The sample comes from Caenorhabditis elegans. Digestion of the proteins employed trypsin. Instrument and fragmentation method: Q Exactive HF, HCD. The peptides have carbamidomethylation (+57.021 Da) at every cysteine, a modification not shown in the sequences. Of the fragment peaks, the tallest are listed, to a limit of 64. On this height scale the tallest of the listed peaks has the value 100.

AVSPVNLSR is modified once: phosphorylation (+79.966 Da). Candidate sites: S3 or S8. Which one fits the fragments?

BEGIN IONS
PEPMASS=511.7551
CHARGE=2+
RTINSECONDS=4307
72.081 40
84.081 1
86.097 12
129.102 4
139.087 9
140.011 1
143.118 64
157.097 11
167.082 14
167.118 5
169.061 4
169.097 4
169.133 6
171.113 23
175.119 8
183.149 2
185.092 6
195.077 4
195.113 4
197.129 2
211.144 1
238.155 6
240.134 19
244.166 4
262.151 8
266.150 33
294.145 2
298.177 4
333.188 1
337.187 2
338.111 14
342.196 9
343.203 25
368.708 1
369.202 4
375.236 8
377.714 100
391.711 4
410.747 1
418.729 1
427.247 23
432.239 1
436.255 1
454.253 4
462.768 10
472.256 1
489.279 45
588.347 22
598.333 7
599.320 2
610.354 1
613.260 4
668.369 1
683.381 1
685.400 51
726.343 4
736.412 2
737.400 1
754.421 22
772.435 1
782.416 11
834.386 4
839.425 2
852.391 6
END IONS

A fit to y6++ at 343.203, y4+ at 489.279 and y6+ at 685.400 is obtained with S3 and not with S8. S3 bears the modification, and the peptide is AVS(ph)PVNLSR.

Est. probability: 0.99
Fragment matches:
72.08 → imm(V)
86.10 → imm(L/I)
143.12 → a2+
169.13 → int. PV-CO
171.11 → b2+
175.12 → y1+
197.13 → int. PV
240.13 → b3-H3PO4+
262.15 → y2+
337.19 → b4-H3PO4+
338.11 → b3+
343.20 → y6++
375.24 → y3+
377.71 → y7-H3PO4++
427.25 → y8-H3PO4++
436.26 → b5-H3PO4+
462.77 → parent-H3PO4++
472.26 → y4-NH3+
489.28 → y4+
588.35 → y5+
668.37 → y6-NH3+
685.40 → y6+
754.42 → y7-H3PO4+
834.39 → y7-H2O+
852.39 → y7+